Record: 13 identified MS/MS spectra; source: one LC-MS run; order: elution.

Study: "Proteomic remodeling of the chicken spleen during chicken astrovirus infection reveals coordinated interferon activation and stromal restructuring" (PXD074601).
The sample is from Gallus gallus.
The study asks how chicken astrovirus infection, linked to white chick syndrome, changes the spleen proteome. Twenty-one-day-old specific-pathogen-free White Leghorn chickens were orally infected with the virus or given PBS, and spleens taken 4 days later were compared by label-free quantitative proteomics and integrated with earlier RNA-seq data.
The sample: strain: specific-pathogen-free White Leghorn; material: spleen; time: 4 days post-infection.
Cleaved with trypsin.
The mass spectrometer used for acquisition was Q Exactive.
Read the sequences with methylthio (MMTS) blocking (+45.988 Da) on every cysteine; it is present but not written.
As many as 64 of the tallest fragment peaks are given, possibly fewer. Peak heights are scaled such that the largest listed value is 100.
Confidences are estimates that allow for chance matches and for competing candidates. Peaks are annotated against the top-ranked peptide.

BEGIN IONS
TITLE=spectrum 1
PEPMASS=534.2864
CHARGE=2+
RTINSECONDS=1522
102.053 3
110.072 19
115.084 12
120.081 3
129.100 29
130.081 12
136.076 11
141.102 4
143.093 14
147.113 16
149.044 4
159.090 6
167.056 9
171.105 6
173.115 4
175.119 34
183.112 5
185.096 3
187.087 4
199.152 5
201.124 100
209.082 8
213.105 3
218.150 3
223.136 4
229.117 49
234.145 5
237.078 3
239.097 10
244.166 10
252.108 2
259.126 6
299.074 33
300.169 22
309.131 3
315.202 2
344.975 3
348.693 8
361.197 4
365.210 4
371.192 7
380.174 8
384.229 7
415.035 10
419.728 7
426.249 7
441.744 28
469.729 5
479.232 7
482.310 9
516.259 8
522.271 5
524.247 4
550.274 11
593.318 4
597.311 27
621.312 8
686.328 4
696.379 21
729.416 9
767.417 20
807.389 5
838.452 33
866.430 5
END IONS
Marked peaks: [(147.113, "y1"), (218.150, "y2"), (426.249, "y4"), (597.311, "y6"), (696.379, "y7"), (348.693, "y7++"), (767.417, "y8"), (838.452, "y9"), (419.728, "y9++"), (229.117, "b2"), (371.192, "b4"), (201.124, "a2"), (252.108, "int. NH"), (309.131, "int. GNH"), (110.072, "H immonium")]
Putative peptide: DIAAVGNHAAK with an M+1 precursor
Reliability: confident, 99%
Matched intensity: 43% | Observed mass: 1066.558 Da (M+1 peak) | Stretches of unproven order: D1-I2, G6-N7, H8-A9

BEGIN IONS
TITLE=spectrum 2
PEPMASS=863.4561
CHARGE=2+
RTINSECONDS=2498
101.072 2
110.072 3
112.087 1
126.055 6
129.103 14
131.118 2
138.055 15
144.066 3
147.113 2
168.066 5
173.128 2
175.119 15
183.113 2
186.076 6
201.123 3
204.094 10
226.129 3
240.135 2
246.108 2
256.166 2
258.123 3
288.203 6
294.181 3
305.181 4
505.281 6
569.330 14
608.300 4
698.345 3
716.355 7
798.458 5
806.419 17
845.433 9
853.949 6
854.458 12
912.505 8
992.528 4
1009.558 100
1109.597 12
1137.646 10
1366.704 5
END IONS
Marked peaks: [(175.119, "y1"), (288.203, "y2"), (798.458, "y6"), (912.505, "y8"), (1009.558, "y9"), (505.281, "y9++"), (1137.646, "y10"), (569.330, "y10++"), (1366.704, "y12"), (806.419, "y15++"), (201.123, "b2"), (716.355, "b7"), (992.528, "y9-NH3"), (183.113, "b2-H2O"), (240.135, "b3-H2O"), (698.345, "b7-H2O"), (173.128, "a2"), (853.949, "p-H2O++"), (854.458, "p-NH3++"), (246.108, "int. SGT"), (110.072, "H immonium"), (112.087, "R-NH3 immonium")]
Putative peptide: ISGTNDKPGGPHYILR with an M+1 precursor
Reliability: confident, 99%
Matched intensity: 69% | Species: Gallus gallus | Observed mass: 1724.898 Da (M+1 peak) | Stretches of unproven order: G3-T4, N5-D6, P11-I14

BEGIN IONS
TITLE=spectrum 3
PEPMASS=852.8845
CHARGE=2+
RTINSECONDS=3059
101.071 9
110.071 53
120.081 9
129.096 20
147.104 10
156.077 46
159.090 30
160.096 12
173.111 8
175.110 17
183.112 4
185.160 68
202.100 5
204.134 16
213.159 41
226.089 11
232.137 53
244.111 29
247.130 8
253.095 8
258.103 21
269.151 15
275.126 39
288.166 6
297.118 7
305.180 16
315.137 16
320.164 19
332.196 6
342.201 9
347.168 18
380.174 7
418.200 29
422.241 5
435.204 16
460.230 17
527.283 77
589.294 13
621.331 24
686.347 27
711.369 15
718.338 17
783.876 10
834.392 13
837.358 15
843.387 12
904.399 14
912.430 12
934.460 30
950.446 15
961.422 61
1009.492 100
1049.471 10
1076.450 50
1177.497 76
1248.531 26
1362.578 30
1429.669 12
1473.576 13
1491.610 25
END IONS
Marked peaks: [(232.137, "y2"), (347.168, "y3"), (589.294, "y5"), (718.338, "y6"), (904.399, "y8"), (961.422, "y9"), (1076.450, "y10"), (1177.497, "y11"), (1248.531, "y12"), (1362.578, "y13"), (1491.610, "y14"), (213.159, "b2"), (342.201, "b3"), (527.283, "b5"), (843.387, "p-H2O++")]
Putative peptide: VIENATDGGEEEIDGR with an M+1 precursor
Reliability: probable, 90%
Matched intensity: 37% | Species: Gallus gallus | Observed mass: 1703.754 Da (M+1 peak) | Stretches of unproven order: V1-I2, G9-E10, E12-I13, G15-R16

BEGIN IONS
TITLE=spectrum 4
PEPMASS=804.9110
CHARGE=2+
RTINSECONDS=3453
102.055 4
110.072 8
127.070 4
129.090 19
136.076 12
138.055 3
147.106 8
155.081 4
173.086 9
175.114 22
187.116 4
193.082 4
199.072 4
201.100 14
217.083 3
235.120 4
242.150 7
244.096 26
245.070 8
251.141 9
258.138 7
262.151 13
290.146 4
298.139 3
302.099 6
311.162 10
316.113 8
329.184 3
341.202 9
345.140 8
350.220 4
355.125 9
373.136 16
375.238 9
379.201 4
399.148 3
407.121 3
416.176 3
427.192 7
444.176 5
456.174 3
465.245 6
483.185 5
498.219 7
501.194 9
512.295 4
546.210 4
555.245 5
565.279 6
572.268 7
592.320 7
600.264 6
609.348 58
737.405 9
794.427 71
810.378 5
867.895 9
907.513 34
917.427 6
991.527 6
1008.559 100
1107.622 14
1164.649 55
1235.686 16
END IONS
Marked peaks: [(262.151, "y2"), (375.238, "y3"), (512.295, "y4"), (609.348, "y5"), (737.405, "y6"), (794.427, "y7"), (907.513, "y8"), (1008.559, "y9"), (1107.622, "y10"), (1164.649, "y11"), (1235.686, "y12"), (244.096, "b3"), (373.136, "b4"), (444.176, "b5"), (501.194, "b6"), (600.264, "b7"), (592.320, "y5-NH3"), (991.527, "y9-NH3"), (355.125, "b4-H2O"), (483.185, "b6-H2O"), (345.140, "a4"), (416.176, "a5"), (572.268, "a7"), (235.120, "int. PH"), (302.099, "int. GDE"), (316.113, "int. DEA"), (329.184, "int. AGVT"), (102.055, "E immonium"), (110.072, "H immonium")]
Putative peptide: AGDEAGVTLGQPHLSR with an M+1 precursor
Reliability: confident, 99%
Matched intensity: 69% | Species: Gallus gallus | Observed mass: 1607.807 Da (M+1 peak) | Stretches of unproven order: A1-D3, S15-R16

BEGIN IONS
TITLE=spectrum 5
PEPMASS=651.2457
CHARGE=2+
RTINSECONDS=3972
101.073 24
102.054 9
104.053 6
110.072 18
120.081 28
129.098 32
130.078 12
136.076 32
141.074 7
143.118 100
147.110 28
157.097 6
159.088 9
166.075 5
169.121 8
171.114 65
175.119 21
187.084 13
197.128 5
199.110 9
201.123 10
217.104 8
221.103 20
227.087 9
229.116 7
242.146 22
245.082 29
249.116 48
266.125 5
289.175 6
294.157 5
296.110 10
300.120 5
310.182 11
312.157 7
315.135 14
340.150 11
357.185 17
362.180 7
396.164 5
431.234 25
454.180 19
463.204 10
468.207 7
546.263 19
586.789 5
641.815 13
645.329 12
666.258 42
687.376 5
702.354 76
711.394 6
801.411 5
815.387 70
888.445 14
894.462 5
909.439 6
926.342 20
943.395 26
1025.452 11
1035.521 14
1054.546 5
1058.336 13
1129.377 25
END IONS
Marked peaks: [(147.110, "y1"), (296.110, "y2"), (454.180, "y4"), (666.258, "y6"), (1058.336, "y9"), (1129.377, "y10"), (171.114, "b2"), (242.146, "b3"), (468.207, "b5-NH3"), (143.118, "a2"), (300.120, "int. PDS")]
Putative peptide: AVADQCPDSACK with an M+2 precursor
Reliability: confident, 99%
Matched intensity: 29% | Species: Gallus gallus | Observed mass: 1300.477 Da (M+2 peak) | Stretches of unproven order: A1-V2, D4-C6, P7-D8, S9-A10

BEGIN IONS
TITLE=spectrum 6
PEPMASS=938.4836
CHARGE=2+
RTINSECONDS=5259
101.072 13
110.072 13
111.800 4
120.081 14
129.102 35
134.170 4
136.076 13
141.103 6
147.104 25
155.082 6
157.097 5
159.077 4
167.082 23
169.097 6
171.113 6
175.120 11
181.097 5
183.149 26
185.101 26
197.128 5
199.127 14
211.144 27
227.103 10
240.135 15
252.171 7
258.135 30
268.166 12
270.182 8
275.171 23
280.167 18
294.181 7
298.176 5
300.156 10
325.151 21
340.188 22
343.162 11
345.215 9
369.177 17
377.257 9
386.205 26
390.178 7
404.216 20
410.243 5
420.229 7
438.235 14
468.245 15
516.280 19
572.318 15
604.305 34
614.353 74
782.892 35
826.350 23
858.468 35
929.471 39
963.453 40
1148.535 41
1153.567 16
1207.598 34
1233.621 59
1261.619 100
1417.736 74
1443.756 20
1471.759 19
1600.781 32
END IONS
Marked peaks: [(275.171, "y2"), (404.216, "y3"), (614.353, "y5"), (572.318, "b5"), (963.453, "b8"), (1148.535, "b10"), (1261.619, "b11"), (1471.759, "b13"), (1600.781, "b14"), (129.102, "y1-H2O"), (386.205, "y3-H2O"), (1233.621, "a11"), (1443.756, "a13"), (929.471, "p-NH3++"), (340.188, "int. PIE"), (468.245, "int. PIEQ"), (101.072, "Q immonium"), (120.081, "F immonium")]
Putative peptide: RSQSIFEDGQLPIEQK with an M+1 precursor
Reliability: probable, 90%
Matched intensity: 46% | Species: Gallus gallus | Observed mass: 1874.953 Da (M+1 peak) | Stretches of unproven order: R1-I5, F6-D8, G9-Q10, P12-I13, Q15-K16

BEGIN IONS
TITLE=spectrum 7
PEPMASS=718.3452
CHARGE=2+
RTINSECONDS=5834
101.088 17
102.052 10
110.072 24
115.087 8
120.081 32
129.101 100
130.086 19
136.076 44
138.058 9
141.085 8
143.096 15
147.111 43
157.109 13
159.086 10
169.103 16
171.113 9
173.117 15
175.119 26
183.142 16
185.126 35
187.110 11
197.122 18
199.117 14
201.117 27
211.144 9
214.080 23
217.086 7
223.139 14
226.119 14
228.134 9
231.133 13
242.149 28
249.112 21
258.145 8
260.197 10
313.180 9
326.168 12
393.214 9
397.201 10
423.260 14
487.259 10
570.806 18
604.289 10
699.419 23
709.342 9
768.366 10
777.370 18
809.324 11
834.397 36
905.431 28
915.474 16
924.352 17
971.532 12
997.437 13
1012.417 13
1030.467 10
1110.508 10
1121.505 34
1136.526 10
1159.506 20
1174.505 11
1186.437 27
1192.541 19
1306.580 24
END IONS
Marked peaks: [(147.111, "y1"), (260.197, "y2"), (423.260, "y3"), (1030.467, "y8"), (1159.506, "y9"), (1306.580, "y10"), (1012.417, "b8"), (129.101, "y1-H2O"), (130.086, "y1-NH3"), (120.081, "F immonium"), (136.076, "Y immonium")]
Putative peptide: KFEDEFSEYLK with an M+1 precursor
Reliability: confident, 99%
Matched intensity: 29% | Species: Gallus gallus | Observed mass: 1434.676 Da (M+1 peak) | Stretches of unproven order: D4-E8

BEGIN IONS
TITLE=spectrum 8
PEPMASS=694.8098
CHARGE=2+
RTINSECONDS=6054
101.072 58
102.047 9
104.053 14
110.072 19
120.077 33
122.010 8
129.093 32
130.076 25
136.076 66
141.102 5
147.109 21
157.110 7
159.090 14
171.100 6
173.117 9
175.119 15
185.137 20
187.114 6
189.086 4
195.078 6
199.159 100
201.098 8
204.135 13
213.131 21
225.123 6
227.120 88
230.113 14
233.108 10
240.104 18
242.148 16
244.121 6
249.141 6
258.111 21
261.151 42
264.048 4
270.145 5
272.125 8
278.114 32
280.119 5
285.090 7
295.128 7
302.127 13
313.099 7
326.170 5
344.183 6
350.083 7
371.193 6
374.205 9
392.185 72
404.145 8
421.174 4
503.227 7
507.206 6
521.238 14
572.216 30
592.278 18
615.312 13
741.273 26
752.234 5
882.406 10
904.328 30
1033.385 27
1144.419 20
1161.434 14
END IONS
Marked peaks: [(204.135, "y2"), (261.151, "y3"), (521.238, "y5"), (592.278, "y6"), (741.273, "y7"), (904.328, "y8"), (1033.385, "y9"), (1161.434, "y10"), (503.227, "y5-H2O"), (1144.419, "y10-NH3"), (572.216, "y10-H2O++"), (350.083, "int. CAE"), (371.193, "int. LQE"), (421.174, "int. QEY"), (101.072, "Q immonium"), (104.053, "M immonium"), (136.076, "Y immonium")]
Putative peptide: LLQEYCAEMGGK with an M+1 precursor
Reliability: confident, 99%
Matched intensity: 34% | Species: Gallus gallus | Observed mass: 1387.605 Da (M+1 peak) | Stretches of unproven order: E8-M9, G11-K12

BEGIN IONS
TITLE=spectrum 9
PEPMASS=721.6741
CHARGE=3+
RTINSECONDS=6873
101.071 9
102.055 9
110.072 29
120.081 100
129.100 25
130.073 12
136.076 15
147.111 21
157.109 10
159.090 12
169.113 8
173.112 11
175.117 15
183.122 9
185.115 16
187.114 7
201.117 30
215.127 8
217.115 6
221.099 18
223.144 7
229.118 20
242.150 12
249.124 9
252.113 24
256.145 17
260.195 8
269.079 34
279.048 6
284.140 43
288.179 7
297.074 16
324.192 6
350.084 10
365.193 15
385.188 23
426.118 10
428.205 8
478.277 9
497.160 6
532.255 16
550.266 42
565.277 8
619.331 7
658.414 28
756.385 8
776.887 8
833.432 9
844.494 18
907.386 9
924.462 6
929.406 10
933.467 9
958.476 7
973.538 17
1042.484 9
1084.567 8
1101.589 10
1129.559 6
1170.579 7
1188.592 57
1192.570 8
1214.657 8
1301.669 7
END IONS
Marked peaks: [(147.111, "y1"), (260.195, "y2"), (619.331, "y5"), (756.385, "y6"), (1188.592, "y10"), (1301.669, "y11"), (776.887, "y14++"), (833.432, "y15++"), (933.467, "y17++"), (297.074, "b2"), (426.118, "b3"), (497.160, "b4"), (1170.579, "y10-H2O"), (924.462, "y17-H2O++"), (269.079, "a2"), (242.150, "int. ALG"), (350.084, "int. CEA"), (365.193, "int. LGGH"), (102.055, "E immonium"), (110.072, "H immonium"), (120.081, "F immonium")]
Putative peptide: FCEALGGHLPSFTHTEEIK with an M+1 precursor
Reliability: confident, 99%
Matched intensity: 39% | Observed mass: 2162.000 Da (M+1 peak) | Stretches of unproven order: F1-C2, G6-H8, P10-T13, T15-E17

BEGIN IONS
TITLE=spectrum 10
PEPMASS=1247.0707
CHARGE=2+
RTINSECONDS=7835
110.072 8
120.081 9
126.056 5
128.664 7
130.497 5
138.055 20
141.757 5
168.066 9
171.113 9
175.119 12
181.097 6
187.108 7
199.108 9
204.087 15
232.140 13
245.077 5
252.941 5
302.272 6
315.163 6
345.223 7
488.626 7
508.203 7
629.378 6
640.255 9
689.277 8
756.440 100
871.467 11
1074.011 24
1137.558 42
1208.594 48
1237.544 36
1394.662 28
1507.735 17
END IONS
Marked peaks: [(175.119, "y1"), (232.140, "y2"), (345.223, "y3"), (756.440, "y7"), (871.467, "y8"), (1137.558, "y10"), (1208.594, "y11"), (1394.662, "y12"), (1074.011, "y18++"), (245.077, "b2"), (689.277, "b6-H2O"), (1237.544, "p-H2O++"), (171.113, "int. LG"), (181.097, "int. TP-H2O"), (199.108, "int. TP"), (110.072, "H immonium")]
Putative peptide: EDTPTYYDLWAHEDPNSILGR with an M+1 precursor
Reliability: confident, 99%
Matched intensity: 71% | Species: Gallus gallus | Observed mass: 2492.127 Da (M+1 peak) | Stretches of unproven order: E1-D2, P4-L9, H12-E13, P15-I18

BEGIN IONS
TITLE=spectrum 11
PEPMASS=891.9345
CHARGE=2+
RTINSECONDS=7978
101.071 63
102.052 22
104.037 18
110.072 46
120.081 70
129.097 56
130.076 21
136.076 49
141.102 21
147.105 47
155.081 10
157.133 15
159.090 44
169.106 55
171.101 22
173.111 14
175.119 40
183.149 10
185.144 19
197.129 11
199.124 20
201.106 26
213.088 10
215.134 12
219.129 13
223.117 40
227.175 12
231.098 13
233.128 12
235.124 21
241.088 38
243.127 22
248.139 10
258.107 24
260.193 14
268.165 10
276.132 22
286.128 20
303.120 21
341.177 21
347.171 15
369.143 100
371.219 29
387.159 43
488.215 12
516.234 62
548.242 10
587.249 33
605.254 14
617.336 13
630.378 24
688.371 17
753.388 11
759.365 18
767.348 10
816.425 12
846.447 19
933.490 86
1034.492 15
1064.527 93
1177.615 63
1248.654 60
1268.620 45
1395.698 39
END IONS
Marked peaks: [(260.193, "y2"), (630.378, "y5"), (846.447, "y7"), (933.490, "y8"), (1064.527, "y9"), (1177.615, "y10"), (1248.654, "y11"), (1395.698, "y12"), (605.254, "b5"), (753.388, "y13-H2O++"), (369.143, "b3-H2O"), (587.249, "b5-H2O"), (231.098, "a2"), (347.171, "int. QFA"), (101.071, "Q immonium"), (120.081, "F immonium")]
Putative peptide: EEQFALMSSELEQLK with an M+1 precursor
Reliability: confident, 99%
Matched intensity: 38% | Species: Gallus gallus | Observed mass: 1781.854 Da (M+1 peak) | Stretches of unproven order: E1-Q3, S9-E10, L11-Q13, L14-K15

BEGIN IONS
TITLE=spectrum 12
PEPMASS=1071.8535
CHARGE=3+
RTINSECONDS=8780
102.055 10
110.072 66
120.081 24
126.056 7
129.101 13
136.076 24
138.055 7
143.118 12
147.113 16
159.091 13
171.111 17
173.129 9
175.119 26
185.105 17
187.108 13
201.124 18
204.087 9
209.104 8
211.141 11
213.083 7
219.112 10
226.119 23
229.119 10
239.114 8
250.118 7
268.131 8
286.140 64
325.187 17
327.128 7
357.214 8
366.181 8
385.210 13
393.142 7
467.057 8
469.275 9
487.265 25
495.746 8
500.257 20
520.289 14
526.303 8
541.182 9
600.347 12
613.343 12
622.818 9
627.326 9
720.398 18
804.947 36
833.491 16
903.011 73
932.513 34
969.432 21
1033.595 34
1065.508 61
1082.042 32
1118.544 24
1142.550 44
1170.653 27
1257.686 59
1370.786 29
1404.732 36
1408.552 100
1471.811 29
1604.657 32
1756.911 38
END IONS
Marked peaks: [(175.119, "y1"), (520.289, "y4"), (720.398, "y6"), (833.491, "y7"), (1033.595, "y9"), (1170.653, "y10"), (1257.686, "y11"), (1370.786, "y12"), (1471.811, "y13"), (804.947, "y14++"), (903.011, "y16++"), (393.142, "b3"), (541.182, "b9++"), (1408.552, "b12"), (1604.657, "b14"), (969.432, "b17-H2O++"), (1065.508, "p-H2O+++"), (173.129, "int. IS-CO"), (201.124, "int. IS"), (229.119, "int. LD"), (239.114, "int. HT"), (327.128, "int. PND"), (110.072, "H immonium"), (120.081, "F immonium")]
Putative peptide: SCRPNDVNCVLDPVHTISHTVISLPTFR with an M+1 precursor
Reliability: probable, 90%
Matched intensity: 52% | Species: Gallus gallus | Observed mass: 3212.539 Da (M+1 peak) | Stretches of unproven order: S1-R3, P4-C9, V10-D12, P13-V14, T20-V21, S23-L24, P25-F27

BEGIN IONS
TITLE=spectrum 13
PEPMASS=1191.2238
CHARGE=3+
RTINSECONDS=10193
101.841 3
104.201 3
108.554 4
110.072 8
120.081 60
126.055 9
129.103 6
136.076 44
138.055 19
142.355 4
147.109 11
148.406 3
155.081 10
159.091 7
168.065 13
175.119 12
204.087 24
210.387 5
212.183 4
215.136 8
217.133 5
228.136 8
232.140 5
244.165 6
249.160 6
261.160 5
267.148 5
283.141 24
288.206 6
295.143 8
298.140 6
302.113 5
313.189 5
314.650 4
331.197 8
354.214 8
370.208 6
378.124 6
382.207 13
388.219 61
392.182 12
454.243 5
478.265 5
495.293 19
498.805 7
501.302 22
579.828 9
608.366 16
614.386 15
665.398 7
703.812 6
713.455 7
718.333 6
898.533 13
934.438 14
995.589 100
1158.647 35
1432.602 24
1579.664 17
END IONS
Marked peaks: [(331.197, "y3"), (388.219, "y4"), (501.302, "y5"), (614.386, "y6"), (713.455, "y7"), (898.533, "y9"), (995.589, "y10"), (1158.647, "y11"), (579.828, "y11++"), (392.182, "b3"), (129.103, "y1-H2O"), (313.189, "y3-H2O"), (370.208, "y4-H2O"), (249.160, "a2"), (155.081, "int. PG"), (228.136, "int. QV"), (261.160, "int. LF"), (267.148, "int. FF-CO"), (283.141, "int. PGQ"), (295.143, "int. FF"), (382.207, "int. PGQV"), (495.293, "int. PGQVL"), (110.072, "H immonium"), (120.081, "F immonium"), (136.076, "Y immonium")]
Putative peptide: LYDVCPHVSDSGLFFDDSYGFYPGQVLIGPSK with an M+3 precursor
Reliability: probable, 90%
Matched intensity: 64% | Species: Gallus gallus | Observed mass: 3570.650 Da (M+3 peak) | Stretches of unproven order: L1-D3, V4-F21, G24-Q25, P30-K32